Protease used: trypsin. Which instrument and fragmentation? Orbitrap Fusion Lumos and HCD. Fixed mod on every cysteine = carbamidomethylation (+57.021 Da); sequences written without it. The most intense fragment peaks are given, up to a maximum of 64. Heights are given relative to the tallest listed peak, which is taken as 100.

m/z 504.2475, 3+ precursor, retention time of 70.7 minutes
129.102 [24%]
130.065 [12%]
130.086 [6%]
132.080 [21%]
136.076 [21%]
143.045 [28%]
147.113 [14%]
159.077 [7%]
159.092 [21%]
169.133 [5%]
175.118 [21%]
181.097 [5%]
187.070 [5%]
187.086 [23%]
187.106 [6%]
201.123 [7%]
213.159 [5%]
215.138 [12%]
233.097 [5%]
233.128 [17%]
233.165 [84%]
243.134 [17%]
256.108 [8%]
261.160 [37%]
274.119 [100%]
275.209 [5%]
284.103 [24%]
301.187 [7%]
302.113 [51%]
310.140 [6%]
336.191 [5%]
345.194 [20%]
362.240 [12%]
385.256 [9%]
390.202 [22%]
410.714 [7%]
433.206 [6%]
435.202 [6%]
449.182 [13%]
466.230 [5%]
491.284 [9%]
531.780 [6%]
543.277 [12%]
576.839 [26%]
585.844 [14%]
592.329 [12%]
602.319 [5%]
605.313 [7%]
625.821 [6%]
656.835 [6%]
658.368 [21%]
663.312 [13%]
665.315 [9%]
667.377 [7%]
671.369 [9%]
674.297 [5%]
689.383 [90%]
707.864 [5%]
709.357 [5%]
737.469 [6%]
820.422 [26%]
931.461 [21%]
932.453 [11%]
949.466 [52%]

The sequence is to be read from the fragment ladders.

Given a precursor m/z of 504.2475 and a charge of 3+, the neutral mass equals 1509.721 Da.

Stepping through the y ions from the C-terminus, beginning from water plus a proton (19.018):
y1 147.113: +128.095 = K
y2 275.209: +128.096 = K
y3 362.240: +87.031 = S
y4 491.284: +129.044 = E
y5 592.329: +101.045 = T
y6 689.383: +97.054 = P
y7 820.422: +131.039 = M
y8 949.466: +129.044 = E
Last y ion to whole peptide (MH+): 561.26 = a gap of unknown composition

b ladder as read from the N-terminus, with a proton (1.007) as the base:
b2 302.113: +301.106 = a gap consistent with D + W
b3 449.182: +147.069 = F

Given the precursor mass, the b ion at 449.182 and the y ion at 949.466 break bonds that are 113.09 apart: L/I

These steps get as far as (301.106 Da)FLEMPTESKK, leaving the gaps open. I and L are not distinguished.

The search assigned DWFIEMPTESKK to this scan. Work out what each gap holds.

301.106: DW, 301.106 by calculation
Whole peptide: calculated 1509.717 Da, measured 1509.721.

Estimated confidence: 99%
Marked peaks: [(129.102, "y1-H2O"), (130.086, "y1-NH3"), (147.113, "y1"), (159.092, "immonium W"), (215.138, "int(IE-CO)"), (233.165, "int(FI-CO)"), (243.134, "int(IE)"), (261.160, "int(FI)"), (274.119, "a2"), (275.209, "y2"), (284.103, "b2-H2O"), (302.113, "b2"), (336.191, "y6-H2O(2+)"), (345.194, "y6(2+)"), (362.240, "y3"), (390.202, "int(FIE)"), (410.714, "y7(2+)"), (449.182, "b3"), (466.230, "y8-H2O(2+)"), (491.284, "y4"), (531.780, "y9(2+)"), (543.277, "int(PTESK)"), (592.329, "y5"), (605.313, "y10(2+)"), (671.369, "y6-H2O"), (674.297, "b11-NH3(2+)"), (689.383, "y6"), (820.422, "y7"), (931.461, "y8-H2O"), (949.466, "y8")]